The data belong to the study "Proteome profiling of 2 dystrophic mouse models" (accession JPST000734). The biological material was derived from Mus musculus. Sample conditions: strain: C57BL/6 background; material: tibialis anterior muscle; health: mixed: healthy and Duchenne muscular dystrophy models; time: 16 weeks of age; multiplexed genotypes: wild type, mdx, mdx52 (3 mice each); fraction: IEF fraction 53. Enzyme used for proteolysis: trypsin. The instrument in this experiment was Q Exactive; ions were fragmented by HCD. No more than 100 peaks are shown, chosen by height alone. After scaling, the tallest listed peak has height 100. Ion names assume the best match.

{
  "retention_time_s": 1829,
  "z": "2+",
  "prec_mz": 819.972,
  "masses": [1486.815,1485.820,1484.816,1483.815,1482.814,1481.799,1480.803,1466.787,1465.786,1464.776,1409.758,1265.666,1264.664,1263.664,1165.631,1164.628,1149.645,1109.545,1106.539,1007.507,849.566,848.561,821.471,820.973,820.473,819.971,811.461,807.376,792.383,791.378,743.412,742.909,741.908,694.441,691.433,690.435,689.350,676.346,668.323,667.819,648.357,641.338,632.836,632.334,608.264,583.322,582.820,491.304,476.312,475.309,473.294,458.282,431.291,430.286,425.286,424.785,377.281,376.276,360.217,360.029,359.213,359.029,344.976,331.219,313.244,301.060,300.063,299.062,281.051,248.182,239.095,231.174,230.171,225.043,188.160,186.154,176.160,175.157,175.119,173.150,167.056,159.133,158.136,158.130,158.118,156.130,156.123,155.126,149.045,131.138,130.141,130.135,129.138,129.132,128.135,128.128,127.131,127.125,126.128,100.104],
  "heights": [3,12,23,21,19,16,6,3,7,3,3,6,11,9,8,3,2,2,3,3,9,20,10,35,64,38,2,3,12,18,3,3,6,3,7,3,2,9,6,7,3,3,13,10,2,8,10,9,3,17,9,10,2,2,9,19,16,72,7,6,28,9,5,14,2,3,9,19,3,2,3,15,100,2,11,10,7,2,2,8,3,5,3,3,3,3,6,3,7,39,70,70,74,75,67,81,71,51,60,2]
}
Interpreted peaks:
- 376.276: y1 +K(+229.16)
- 491.304: y2 +D
- 848.561: y3 +K(+229.16)
- 359.213: b1 +(+229.16)-E
- 458.282: b2 +V
- 676.346: b3 +W(+31.99)
- 791.378: b4 +D
- 1263.664: b6 +K(+229.16)D
- 632.334: b6 2+
- 473.294: y2-H2O
- 1164.628: y5-NH3
- 582.820: y5-NH3 2+
- 331.219: a1
- 430.286: a2
- 648.357: a3
- 811.461: parent-NH3 2+
- 819.971: parent 2+
- 230.171: tag ion
- 126.128: reporter
- 127.125: reporter
- 127.131: reporter
- 128.128: reporter
- 128.135: reporter
- 129.132: reporter
- 129.138: reporter
- 130.135: reporter
- 130.141: reporter
- 131.138: reporter
- 231.174: tag ion 13C
- 360.217: b1 13C
- 377.281: y1 13C
- 583.322: y5-NH3 2+ 13C
- 632.836: b6 2+ 13C
- 792.383: b4 13C
- 820.473: parent 2+ 13C
- 820.973: parent 2+ 13C2
- 821.471: parent 2+ 13C3
- 849.566: y3 13C
- 1264.664: b6 13C
- 1265.666: b6 13C2
Best candidate: (+229.16)-EVW(+31.99)DK(+229.16)DK(+229.16)
Chance of being right: 90%
Mods: a TMT 6/10/11-plex tag on the N-terminus, dioxidation on W3, a TMT 6/10/11-plex tag on K5 and a TMT 6/10/11-plex tag on K7
Chemical formula: C65[13C]12H122N13[15N]3O22
Theoretical neutral mass: 1637.9233 Da
Matched intensity: 77%
Backbone bonds with an ion: 6 of 6
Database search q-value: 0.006
Protein match: Nebulin (Neb, A0A571BF58)
Order not shown by the fragments: none